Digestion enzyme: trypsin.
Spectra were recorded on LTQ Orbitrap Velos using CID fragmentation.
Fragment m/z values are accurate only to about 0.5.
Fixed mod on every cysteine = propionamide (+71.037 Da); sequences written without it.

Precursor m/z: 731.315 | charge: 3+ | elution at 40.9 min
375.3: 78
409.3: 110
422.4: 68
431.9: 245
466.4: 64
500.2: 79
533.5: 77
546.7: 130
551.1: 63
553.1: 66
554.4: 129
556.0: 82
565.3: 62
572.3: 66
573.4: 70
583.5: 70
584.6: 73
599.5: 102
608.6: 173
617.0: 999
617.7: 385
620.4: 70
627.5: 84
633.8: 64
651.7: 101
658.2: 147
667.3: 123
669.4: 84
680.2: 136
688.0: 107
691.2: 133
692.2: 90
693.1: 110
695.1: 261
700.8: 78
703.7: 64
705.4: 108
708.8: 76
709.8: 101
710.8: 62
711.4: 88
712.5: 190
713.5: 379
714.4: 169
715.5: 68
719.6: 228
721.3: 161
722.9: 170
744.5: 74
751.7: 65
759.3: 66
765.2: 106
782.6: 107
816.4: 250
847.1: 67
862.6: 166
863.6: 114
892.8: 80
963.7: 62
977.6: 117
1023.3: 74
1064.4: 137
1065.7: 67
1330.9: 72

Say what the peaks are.
409.3	y3
765.2	y6
862.6	y7
431.9	y7++
977.6	y8
1064.4	y9
583.5	y10++
633.8	y11++
669.4	y12++
782.6	y14++
572.3	b5
608.6	b12++
620.4	y5-NH3
554.4	b5-H2O
556.0	b11-H2O++
599.5	b12-H2O++
705.4	b14-H2O++
863.6	y7 13C

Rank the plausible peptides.
EENQAGPEATTSDPQDLDM[+15.9949]K
Posterior probability: 0.99
Alternative assignments: none

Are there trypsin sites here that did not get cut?
No missed cleavages.

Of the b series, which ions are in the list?
b5 and b12.

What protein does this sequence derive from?
Paralemmin-1 (PALM, O75781), residues 358 to 377.

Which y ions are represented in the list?
y3, y6, y7, y8, y9, y10, y11, y12 and y14.